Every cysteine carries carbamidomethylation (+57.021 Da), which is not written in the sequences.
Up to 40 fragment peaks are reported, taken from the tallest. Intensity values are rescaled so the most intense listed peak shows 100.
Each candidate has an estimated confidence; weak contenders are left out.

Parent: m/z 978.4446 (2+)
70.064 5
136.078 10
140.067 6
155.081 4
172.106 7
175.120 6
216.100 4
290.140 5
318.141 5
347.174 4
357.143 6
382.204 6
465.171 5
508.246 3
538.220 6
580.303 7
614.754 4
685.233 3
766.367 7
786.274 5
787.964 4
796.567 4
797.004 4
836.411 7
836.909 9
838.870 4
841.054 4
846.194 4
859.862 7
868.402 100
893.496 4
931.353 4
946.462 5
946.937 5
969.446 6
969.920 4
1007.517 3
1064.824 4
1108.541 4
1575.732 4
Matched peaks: 175.12 y1 | 580.30 y4 | 1007.52 y8 | 1108.54 y9 | 868.40 y14++ | 318.14 b3 | 538.22 b5 | 931.35 b8-H2O | 969.45 precursor-H2O++ | 969.92 precursor-NH3++ | 155.08 internal PG | 70.06 immonium P | 136.08 immonium Y
Rank 1: GYPGYM[Oxidation]YTDLAQLYER
Confidence in the match: fairly high
Alternatives: none
Mods: oxidation on M6; Molecular formula: C89H126N20O28S; Theoretical neutral mass: 1954.8771 Da; Error: -1.3 ppm; Backbone bonds with an ion: 7 of 15; Observed mass: 1954.875 Da

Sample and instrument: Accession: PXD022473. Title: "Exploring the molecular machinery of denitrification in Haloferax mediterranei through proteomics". Material from Haloferax mediterranei ATCC 33500 was analysed. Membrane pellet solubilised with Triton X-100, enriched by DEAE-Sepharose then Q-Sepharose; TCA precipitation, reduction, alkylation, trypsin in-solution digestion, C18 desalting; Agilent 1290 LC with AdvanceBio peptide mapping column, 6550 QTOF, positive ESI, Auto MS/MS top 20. The sample: strain: R-4 (ATCC 33500); material: membrane fraction (detergent micelles); genotype: wild type; treatment: anaerobic with 50 mM nitrate (denitrifying); time: 6 days anaerobic incubation; medium: 20% salt water with 0.5% yeast extract; extract: Triton X-100 solubilised membrane proteins; method: reversed-phase peptide LC, positive ESI QTOF, Auto MS/MS. Digest: trypsin. Ions fragmented via CID.